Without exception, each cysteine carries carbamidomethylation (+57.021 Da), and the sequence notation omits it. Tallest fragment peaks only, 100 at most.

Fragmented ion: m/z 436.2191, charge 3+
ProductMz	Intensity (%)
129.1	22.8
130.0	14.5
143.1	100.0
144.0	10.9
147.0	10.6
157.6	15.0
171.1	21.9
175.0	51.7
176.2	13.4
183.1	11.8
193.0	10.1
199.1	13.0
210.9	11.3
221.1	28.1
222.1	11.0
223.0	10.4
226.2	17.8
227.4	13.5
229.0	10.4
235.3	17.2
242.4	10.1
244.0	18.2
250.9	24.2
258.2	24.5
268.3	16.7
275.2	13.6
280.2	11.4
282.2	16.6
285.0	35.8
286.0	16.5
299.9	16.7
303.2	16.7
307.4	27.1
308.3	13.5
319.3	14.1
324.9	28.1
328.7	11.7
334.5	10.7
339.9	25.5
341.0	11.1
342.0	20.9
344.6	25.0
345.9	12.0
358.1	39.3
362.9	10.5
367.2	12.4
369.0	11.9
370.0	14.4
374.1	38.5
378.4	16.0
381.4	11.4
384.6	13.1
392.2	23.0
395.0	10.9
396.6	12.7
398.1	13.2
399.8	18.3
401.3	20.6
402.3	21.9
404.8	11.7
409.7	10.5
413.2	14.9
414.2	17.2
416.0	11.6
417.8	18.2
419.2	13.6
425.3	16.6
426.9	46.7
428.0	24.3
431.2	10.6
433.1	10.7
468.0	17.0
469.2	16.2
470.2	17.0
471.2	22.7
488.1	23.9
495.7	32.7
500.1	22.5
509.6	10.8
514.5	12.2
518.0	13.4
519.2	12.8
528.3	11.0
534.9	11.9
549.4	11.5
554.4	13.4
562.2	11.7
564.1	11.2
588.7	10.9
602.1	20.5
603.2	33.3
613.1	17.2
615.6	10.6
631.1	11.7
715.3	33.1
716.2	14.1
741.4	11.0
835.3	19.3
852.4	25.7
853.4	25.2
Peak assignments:
175.0  y1
303.2  y2
374.1  y3
715.3  y6
358.1  y6^2+
852.4  y7
426.9  y7^2+
495.7  y8^2+
171.1  b2
470.2  y4-H2O
471.2  y4-NH3
143.1  a2
285.0  y7^3+ or y2-H2O
716.2  y6 isotope
Proposed peptide: GLM[+15.9949]HHLNNAQR
P(correct): 99%
Could also be: none found
PTMs: oxidation on M3; Molecular formula: C53H87N21O16S; Calculated monoisotopic mass: 1305.6360 Da; Mass error: -0.4 ppm; Explained intensity: 27%; Bonds covered: 7 of 10

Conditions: Species of origin: Homo sapiens. The sample: strain: HEK293 Flp-In T-REx; material: cells; extract: streptavidin pulldown (BioID). MS instrument: Orbitrap Fusion. Low-resolution MS/MS; allow 0.5 m/z on fragment masses.